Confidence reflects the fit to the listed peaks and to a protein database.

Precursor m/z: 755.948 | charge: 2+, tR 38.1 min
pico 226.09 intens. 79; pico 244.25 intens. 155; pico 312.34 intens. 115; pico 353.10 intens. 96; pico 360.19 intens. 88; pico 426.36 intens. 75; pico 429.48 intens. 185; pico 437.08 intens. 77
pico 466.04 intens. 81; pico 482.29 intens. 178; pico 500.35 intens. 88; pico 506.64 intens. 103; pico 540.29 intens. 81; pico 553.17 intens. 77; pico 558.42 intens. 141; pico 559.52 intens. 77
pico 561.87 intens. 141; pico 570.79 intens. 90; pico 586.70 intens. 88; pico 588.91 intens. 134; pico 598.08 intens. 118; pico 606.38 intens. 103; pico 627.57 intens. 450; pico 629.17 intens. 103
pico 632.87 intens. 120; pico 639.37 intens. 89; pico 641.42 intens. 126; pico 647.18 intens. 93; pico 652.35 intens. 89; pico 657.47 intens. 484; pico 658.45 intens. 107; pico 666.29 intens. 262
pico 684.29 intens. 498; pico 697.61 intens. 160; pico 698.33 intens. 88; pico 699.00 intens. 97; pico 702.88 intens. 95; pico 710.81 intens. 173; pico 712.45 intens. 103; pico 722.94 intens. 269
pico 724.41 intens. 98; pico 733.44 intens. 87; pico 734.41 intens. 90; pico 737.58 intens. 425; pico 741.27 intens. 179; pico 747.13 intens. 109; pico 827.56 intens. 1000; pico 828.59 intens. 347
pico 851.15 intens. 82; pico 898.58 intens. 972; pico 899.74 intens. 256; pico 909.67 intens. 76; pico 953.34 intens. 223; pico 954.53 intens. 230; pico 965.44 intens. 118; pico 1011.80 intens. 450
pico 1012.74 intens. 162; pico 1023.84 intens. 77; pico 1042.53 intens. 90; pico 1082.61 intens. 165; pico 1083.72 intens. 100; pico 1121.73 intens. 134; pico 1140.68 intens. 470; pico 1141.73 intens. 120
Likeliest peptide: SGLLELAGLVEGKPK 99%
Modified residues: none; Molecular formula: C68H119N17O21; Share of listed intensity explained: 56%; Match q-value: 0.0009; Taxon: Trypanosoma brucei; Observed mass: 1509.881 Da
Interpreted peaks: y8 827.56, y9 898.58, b7 or y13++ 684.29, y6 657.47, y11 1140.68, y10 1011.80, y12++ 627.57, y8 iso1 828.59, y9 iso1 899.74, b5-H2O 482.29, b11 1082.61, y10 iso1 1012.74, y2 244.25, y5 558.42, b12-H2O 1121.73, y11 iso1 1141.73, parent-H2O++ 747.13, y6 iso1 658.45, y10++ 506.64, y14++ 712.45, b11 iso1 1083.72, b5 500.35, y2-H2O 226.09

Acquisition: Sampled organism(s): Trypanosoma brucei. The sample: material: cell lysate; treatment: affinity pull-down with TbUMSBP2 bait; extract: high-salt eluate, SDS-PAGE gel band, tryptic digest. Proteins were subjected to digestion with trypsin. Peptides were fragmented with CID and the spectra were recorded on LTQ Orbitrap. MS2 resolution: low (0.5 m/z tolerance).